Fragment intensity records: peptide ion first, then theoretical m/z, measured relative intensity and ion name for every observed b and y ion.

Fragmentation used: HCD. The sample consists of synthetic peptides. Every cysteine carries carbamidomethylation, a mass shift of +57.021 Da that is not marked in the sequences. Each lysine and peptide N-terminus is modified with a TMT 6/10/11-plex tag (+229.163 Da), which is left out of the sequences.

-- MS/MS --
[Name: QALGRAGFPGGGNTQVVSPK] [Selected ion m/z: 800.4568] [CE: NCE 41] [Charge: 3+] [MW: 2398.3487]
#m/z|Intensity|annotation
120.08|8|imm. F
237.17|4|y2(2+)
358.23|24|b1
376.28|48|y1
378.24|4|b5(2+)
429.27|14|b2
473.33|100|y2
515.80|6|b8(2+)
542.35|20|b3
560.36|49|y3
564.33|3|b9(2+)
599.37|6|b4
621.35|4|b11(2+)
649.86|5|b12(2+)
659.43|29|y4
706.88|23|b13(2+)
755.47|3|b5
757.41|14|b14(2+)
758.50|12|y5
821.44|39|b15(2+)
870.97|10|b16(2+)
883.53|2|b7
886.56|3|y6
920.51|3|b17(2+)
1021.57|3|y19(2+)
1030.60|5|b8

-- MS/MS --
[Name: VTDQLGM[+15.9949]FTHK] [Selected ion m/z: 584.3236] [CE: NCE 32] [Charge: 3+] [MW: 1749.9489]
#m/z|Intensity|annotation
257.17|58|y2(2+)
307.69|33|y3(2+)
329.24|8|b1
376.28|75|y1
381.23|25|y4(2+)
454.75|8|y5(2+)
483.26|17|y6(2+)
513.33|100|y2
545.31|42|b3
614.38|58|y3
673.37|67|b4
761.45|33|y4
786.46|33|b5
843.48|50|b6
990.51|17|b7

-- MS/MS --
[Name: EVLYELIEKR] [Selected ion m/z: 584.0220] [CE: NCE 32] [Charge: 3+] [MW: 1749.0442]
#m/z|Intensity|annotation
175.12|26|y1
266.69|100|y2(2+)
331.21|7|y3(2+)
359.21|15|b1
387.76|5|y4(2+)
444.30|86|y5(2+)
458.28|14|b2
508.82|3|y6(2+)
532.38|5|y2
571.37|31|b3
590.35|7|y7(2+)
646.89|15|y8(2+)
661.42|5|y3
696.43|28|y9(2+)
734.43|21|b4
774.50|9|y4
788.47|43|b9(2+)
863.47|68|b5
887.59|3|y5
976.56|24|b6
1016.63|3|y6
1089.64|7|b7
1179.69|2|y7
1218.68|18|b8

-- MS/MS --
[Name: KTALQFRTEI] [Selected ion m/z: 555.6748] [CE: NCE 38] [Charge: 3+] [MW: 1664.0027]
#m/z|Intensity|annotation
132.10|12|y1
261.14|2|y2
294.22|25|b1(2+)
344.74|29|b2(2+)
362.19|3|y3
380.26|57|b3(2+)
436.80|50|b4(2+)
500.83|100|b5(2+)
574.37|36|b6(2+)
587.43|3|b1
665.36|13|y5
793.42|19|y6
872.60|4|b4
906.50|15|y7
977.54|10|y8
1000.66|3|b5
1078.59|18|y9

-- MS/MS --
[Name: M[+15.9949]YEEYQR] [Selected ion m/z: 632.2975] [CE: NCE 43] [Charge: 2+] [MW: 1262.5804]
#m/z|Intensity|annotation
175.12|100|y1
303.18|10|y2
377.21|10|b1
466.24|46|y3
540.27|7|b2
595.28|28|y4
669.31|5|b3
724.33|9|y5
798.35|11|b4
887.39|24|y6
961.42|2|b5